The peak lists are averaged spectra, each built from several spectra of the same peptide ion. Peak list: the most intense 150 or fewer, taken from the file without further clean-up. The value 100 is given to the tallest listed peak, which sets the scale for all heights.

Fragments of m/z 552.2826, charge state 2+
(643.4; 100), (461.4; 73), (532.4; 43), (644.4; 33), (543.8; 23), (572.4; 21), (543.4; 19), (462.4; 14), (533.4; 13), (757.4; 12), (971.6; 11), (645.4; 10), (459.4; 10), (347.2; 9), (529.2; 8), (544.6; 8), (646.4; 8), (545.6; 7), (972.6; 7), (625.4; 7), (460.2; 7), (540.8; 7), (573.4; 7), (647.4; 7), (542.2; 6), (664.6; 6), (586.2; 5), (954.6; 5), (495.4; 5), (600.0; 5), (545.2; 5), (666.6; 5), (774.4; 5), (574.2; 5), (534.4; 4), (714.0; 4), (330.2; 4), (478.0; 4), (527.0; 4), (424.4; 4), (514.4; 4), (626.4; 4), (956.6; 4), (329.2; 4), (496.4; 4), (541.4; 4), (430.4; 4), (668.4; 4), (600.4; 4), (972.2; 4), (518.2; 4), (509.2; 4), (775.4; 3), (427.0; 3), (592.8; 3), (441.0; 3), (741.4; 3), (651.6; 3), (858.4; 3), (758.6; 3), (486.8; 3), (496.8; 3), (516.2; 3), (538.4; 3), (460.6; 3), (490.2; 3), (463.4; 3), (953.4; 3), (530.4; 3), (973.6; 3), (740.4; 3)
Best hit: SIEELANTLN (confidence 0.99)
Modified residues: none
Monoisotopic mass: 1102.5506 Da
Backbone bonds with an ion: 6 of 9
Protein match: Triosephosphate isomerase B (tpi1b, Q90XG0)
Protein positions: 20-29
Protein's organism: Danio rerio
Interpreted peaks:
y3: 347.2
y4: 461.4
y5: 532.4
y6: 645.4
y7: 774.4
b4: 459.4
b5: 572.4
b6: 643.4
b7: 757.4
b9: 971.6
y5-H2O: 514.4
b6-H2O: 625.4
b7-NH3: 740.4
b9-NH3: 954.6
precursor-H2O^2: 543.4
y4 13C: 462.4
y5 13C: 533.4
b5 13C: 573.4
b6 13C: 644.4
b7 13C: 758.6

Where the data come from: The sample analysed here came from Danio rerio. Fragmentation by CID. MS2 resolution: low (0.5 m/z tolerance).